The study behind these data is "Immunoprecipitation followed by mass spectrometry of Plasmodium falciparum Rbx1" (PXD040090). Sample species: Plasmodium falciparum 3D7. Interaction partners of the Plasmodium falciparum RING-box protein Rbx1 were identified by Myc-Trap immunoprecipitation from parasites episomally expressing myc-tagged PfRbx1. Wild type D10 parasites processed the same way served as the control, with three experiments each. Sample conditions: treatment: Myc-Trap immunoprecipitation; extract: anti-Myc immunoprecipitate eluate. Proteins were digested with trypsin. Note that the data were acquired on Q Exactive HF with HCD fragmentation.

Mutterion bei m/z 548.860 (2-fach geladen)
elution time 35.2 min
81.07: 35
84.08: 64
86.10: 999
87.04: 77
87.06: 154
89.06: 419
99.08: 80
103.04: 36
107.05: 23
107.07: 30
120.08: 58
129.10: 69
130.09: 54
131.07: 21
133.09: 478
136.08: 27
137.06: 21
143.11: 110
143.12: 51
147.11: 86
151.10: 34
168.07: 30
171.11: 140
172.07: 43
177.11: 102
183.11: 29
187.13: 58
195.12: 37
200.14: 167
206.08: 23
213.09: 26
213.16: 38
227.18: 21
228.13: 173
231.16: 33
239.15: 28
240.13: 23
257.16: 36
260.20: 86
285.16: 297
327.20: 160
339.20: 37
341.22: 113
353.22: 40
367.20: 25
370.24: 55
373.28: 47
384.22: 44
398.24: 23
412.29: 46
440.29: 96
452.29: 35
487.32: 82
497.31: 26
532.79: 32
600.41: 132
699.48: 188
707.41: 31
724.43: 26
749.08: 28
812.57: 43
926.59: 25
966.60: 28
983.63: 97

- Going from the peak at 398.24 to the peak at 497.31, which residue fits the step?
  A residue mass of 99.07, that of valine (V), matches the observed gap of 99.07.

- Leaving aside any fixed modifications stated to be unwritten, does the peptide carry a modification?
  No, there is none to report.

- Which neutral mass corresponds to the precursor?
  1095.705 Da. Working: subtract the proton mass 1.00728 from the m/z, then multiply by 2.

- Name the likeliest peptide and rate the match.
  - IGNIVLNILK (99%)

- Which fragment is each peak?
  84.08 = immonium K-NH3, 86.10 = immonium L/I, 87.06 = immonium N, 129.10 = y1-H2O+, 130.09 = y1-NH3+, 143.12 = a2+, 147.11 = y1+, 171.11 = b2+, 172.07 = int(GN), 200.14 = int(NI-CO), 213.16 = int(IV), 227.18 = int(IL), 228.13 = int(NI), 257.16 = a3+, 260.20 = y2+, 285.16 = b3+, 327.20 = int(NIV), 341.22 = int(LNI), 370.24 = a4+, 373.28 = y3+, 384.22 = int(GNIV), 398.24 = b4+, 440.29 = int(NIVL), 487.32 = y4+, 497.31 = b5+, 600.41 = y5+, 699.48 = y6+, 707.41 = b7-NH3+, 724.43 = b7+, 812.57 = y7+, 966.60 = y9-NH3+, 983.63 = y9+

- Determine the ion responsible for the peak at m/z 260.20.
  m/z 260.20 is due to y2+, that is, the last 2 residues (LK), charge 1+.